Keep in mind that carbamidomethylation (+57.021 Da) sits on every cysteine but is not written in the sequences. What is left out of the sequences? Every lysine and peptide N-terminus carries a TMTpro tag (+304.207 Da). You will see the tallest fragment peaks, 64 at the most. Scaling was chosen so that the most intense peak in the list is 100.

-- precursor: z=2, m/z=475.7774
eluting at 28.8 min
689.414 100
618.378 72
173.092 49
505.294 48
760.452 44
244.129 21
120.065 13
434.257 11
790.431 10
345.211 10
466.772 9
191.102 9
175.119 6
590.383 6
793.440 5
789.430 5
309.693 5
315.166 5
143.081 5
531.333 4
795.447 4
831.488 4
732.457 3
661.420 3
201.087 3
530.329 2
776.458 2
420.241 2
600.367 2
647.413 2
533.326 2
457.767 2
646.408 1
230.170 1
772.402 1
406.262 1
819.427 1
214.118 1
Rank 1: EAIAAAT
Match confidence: 0.50
Next best: EALAAAT, probability 0.50
Precursor neutral mass: 949.540 Da
Peaks accounted for (first sequence): y1 = 120.07; y2 = 191.10; b1 = 434.26; b2 = 505.29; b3 = 618.38; b4 = 689.41; b5 = 760.45; b6 = 831.49; y2-H2O = 173.09; y3-H2O = 244.13; y4-H2O = 315.17; b3-H2O = 600.37; a1 = 406.26; a3 = 590.38; a4 = 661.42; a5 = 732.46; precursor-H2O^2 = 466.77; AA internal = 143.08; AAA internal = 214.12

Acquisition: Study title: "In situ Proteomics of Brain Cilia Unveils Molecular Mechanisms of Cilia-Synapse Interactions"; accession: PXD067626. Organism: Mus musculus. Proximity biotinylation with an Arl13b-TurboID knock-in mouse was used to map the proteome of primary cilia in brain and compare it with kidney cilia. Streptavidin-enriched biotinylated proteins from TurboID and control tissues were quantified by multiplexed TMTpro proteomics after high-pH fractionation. Sample conditions: extract: streptavidin-enriched biotinylated proteins; fraction: fraction 2. The peptides come from proteins digested with trypsin. Fragment ions were generated by HCD.